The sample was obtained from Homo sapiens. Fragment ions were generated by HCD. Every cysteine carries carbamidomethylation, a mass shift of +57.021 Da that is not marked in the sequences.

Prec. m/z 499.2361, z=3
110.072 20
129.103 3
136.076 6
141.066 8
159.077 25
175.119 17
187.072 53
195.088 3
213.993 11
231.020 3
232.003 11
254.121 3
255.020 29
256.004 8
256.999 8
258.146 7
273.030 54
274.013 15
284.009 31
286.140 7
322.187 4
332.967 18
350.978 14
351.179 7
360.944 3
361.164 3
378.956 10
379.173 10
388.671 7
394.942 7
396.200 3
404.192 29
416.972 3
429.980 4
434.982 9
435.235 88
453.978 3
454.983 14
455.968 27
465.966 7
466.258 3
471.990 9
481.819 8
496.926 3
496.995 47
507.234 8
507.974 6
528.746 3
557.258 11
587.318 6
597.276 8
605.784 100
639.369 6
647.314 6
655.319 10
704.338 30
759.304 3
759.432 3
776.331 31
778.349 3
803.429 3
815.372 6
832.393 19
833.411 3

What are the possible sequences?
GEVPGSHQGPDPYR
Posterior probability: 99%

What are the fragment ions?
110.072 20 imm H
129.103 3 unassigned
136.076 6 imm Y
141.066 8 unassigned
159.077 25 a2
175.119 17 y1
187.072 53 b2
195.088 3 unassigned
213.993 11 unassigned
231.020 3 unassigned
232.003 11 unassigned
254.121 3 unassigned
255.020 29 unassigned
256.004 8 unassigned
256.999 8 unassigned
258.146 7 a3
273.030 54 unassigned
274.013 15 unassigned
284.009 31 unassigned
286.140 7 b3
322.187 4 unassigned
332.967 18 unassigned
350.978 14 unassigned
351.179 7 unassigned
360.944 3 unassigned
361.164 3 unassigned
378.956 10 unassigned
379.173 10 int(PGSH)
388.671 7 unassigned
394.942 7 unassigned
396.200 3 unassigned
404.192 29 y11+++
416.972 3 unassigned
429.980 4 unassigned
434.982 9 unassigned
435.235 88 y3
453.978 3 unassigned
454.983 14 unassigned
455.968 27 unassigned
465.966 7 unassigned
466.258 3 unassigned
471.990 9 unassigned
481.819 8 unassigned
496.926 3 unassigned
496.995 47 unassigned
507.234 8 int(PGSHQ)
507.974 6 unassigned
528.746 3 y9++
557.258 11 y10++
587.318 6 unassigned
597.276 8 y11-NH3++
605.784 100 y11++
639.369 6 unassigned
647.314 6 y5
655.319 10 y12++
704.338 30 y6
759.304 3 unassigned
759.432 3 unassigned
776.331 31 unassigned
778.349 3 unassigned
803.429 3 unassigned
815.372 6 y7-NH3
832.393 19 y7
833.411 3 unassigned